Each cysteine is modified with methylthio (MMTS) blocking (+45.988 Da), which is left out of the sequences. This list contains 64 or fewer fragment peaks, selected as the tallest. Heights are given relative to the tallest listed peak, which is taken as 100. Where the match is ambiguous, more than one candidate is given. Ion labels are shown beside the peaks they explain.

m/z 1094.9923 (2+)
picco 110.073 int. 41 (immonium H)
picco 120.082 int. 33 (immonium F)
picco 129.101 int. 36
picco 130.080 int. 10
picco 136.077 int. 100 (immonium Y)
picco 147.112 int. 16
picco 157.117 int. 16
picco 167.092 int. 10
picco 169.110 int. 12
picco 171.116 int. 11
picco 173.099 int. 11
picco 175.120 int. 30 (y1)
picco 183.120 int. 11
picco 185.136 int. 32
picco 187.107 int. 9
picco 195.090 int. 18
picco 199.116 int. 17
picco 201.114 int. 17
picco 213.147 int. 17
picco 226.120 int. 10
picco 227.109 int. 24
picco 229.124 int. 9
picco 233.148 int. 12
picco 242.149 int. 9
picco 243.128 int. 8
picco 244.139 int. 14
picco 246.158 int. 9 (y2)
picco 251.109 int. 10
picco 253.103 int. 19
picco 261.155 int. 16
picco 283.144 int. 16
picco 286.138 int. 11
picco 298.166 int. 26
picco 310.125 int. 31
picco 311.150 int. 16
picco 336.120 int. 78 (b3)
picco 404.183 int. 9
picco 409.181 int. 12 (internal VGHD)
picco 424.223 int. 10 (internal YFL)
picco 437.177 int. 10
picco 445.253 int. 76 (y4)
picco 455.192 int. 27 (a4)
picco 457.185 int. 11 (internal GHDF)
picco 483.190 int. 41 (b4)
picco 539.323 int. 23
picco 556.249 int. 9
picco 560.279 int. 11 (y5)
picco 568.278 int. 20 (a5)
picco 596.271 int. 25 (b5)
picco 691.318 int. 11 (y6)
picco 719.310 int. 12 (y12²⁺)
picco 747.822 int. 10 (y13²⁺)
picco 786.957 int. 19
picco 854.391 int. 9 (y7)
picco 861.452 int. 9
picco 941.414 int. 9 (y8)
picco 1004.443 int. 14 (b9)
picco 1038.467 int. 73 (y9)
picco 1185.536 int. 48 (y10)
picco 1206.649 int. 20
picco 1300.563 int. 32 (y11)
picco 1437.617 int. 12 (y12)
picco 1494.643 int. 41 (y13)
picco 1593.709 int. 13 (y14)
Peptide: GDYFLVGHDFPSYMDAQAR, probability 99%
PTMs: none | Chemical formula: C99H137N25O30S | Precursor mass error: +0.8 ppm | Intensity explained: 59% | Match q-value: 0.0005 | From protein: Alpha-glucan phosphorylase, H isozyme (P32811) | Residues: 773-791 | Observed mass: 2187.970 Da | Stretches of unproven order: G1-Y3, A16-Q17

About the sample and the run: Source species: Solanum tuberosum. The study compares tuber proteomes of potato cultivars and diploid Solanum hybrid clones that are highly resistant or susceptible to the soft-rot bacterium Dickeya solani. Tubers were wounded and inoculated with bacteria, mock-inoculated with water, or left intact, and sampled 8 hours later for label-free proteomics. Lyophilized tuber tissue solubilized in ammonium bicarbonate/SDS, acetone precipitated, Lys-C and trypsin digested; nanoACQUITY BEH C18 nano-LC (5-35% acetonitrile, 180 min) coupled to Q Exactive, data-dependent MS/MS. Experimental condition: material: tuber tissue. Proteolytic enzyme: trypsin. The mass spectrometer used for acquisition was Q Exactive.